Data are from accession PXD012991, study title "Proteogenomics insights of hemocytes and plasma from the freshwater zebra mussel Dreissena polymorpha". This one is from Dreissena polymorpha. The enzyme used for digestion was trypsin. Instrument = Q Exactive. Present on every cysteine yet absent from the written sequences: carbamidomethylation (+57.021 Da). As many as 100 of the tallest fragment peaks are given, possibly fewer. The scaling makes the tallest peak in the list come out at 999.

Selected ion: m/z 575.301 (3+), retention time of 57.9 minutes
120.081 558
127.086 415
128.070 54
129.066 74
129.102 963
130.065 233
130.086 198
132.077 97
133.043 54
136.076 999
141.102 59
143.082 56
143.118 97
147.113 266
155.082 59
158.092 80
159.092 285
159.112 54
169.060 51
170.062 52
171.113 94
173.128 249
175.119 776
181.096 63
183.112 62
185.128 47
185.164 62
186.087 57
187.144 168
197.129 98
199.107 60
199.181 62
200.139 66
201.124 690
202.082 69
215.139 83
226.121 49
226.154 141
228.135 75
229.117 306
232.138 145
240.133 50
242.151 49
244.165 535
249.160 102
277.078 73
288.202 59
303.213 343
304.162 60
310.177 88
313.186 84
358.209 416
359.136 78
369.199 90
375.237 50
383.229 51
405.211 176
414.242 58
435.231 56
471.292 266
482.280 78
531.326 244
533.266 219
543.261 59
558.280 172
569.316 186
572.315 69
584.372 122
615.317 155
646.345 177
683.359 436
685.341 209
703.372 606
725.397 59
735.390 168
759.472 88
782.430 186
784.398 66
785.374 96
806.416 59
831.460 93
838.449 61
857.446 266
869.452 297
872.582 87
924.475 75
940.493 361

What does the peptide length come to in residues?
The peptide has 17 residues.

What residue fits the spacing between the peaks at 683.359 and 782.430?
The match is valine (V): gap 99.071, residue mass 99.068.

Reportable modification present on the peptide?
No modification to report.

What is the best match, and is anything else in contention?
1. CPTIAAAVASVNSLHGR (high, 99%)

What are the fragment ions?
y1 = 175.12; y6 = 683.36; y9 = 940.49; y8 = 869.45; b7 = 685.34; y5 = 569.32; y7 = 782.43; y2 = 232.14; y3 = 369.20; int AAAV = 313.19; y1-NH3 = 158.09; y4 = 482.28; b3 = 359.14; b10-H2O = 924.48; b8 = 784.40; y15-NH3++ = 725.40; b5 = 543.26; y8++ = 435.23; a1 = 133.04; int PTIA = 383.23; int AAV = 242.15

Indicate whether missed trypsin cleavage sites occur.
No, none.

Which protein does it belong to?
RRM domain-containing protein (DPMN_126386, A0A9D4H017), residues 452 to 468.